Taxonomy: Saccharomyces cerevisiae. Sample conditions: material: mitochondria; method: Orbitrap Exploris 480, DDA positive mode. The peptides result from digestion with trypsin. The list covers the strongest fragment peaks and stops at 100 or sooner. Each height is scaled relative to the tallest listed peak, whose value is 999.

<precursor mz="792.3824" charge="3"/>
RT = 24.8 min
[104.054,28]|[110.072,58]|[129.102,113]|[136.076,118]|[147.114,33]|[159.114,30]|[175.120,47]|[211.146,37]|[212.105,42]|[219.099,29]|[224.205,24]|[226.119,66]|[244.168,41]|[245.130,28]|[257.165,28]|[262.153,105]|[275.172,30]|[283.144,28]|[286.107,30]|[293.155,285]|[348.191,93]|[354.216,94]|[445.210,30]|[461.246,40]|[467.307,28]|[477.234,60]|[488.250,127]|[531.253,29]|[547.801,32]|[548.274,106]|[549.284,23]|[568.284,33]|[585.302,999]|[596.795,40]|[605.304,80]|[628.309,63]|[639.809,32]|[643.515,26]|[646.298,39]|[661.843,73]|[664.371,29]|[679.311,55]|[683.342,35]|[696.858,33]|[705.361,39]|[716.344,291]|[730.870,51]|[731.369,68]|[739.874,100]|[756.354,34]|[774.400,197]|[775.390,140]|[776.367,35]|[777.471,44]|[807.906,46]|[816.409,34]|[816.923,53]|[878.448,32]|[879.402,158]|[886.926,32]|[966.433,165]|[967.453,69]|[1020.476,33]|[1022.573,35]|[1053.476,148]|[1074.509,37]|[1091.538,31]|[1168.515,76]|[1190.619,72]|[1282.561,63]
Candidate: IPQKPGGVSGTANDSSYMPPESR
Estimated probability: 99%
Calculated monoisotopic mass: 2374.1223 Da
Residues the ladder does not order: I1-P2, Q3-K4, P5-V8, S9-T11, P20-E21
Assigned peaks:
| m/z | ion |
|---|---|
| 104.05 | immonium M |
| 136.08 | immonium Y |
| 175.12 | y1 |
| 211.15 | b2 |
| 212.11 | internal PGG |
| 226.12 | internal PQ |
| 245.13 | y2-NH3 |
| 257.17 | internal QK |
| 262.15 | y2 |
| 293.16 | y5^2 |
| 354.22 | internal PQK |
| 467.31 | b4 |
| 488.25 | y4 |
| 568.28 | y5-NH3 |
| 585.30 | y5 |
| 661.84 | b14^2 |
| 696.86 | b15-NH3^2 |
| 705.36 | b15^2 |
| 716.34 | y6 |
| 739.87 | b16-H2O^2 |
| 777.47 | b8 |
| 879.40 | y7 |
| 886.93 | b18-H2O^2 |
| 966.43 | y8 |
| 1022.57 | b11 |
| 1053.48 | y9 |
| 1074.51 | y21-NH3^2 |
| 1168.52 | y10 |
| 1190.62 | b13-NH3 |
| 1282.56 | y11 |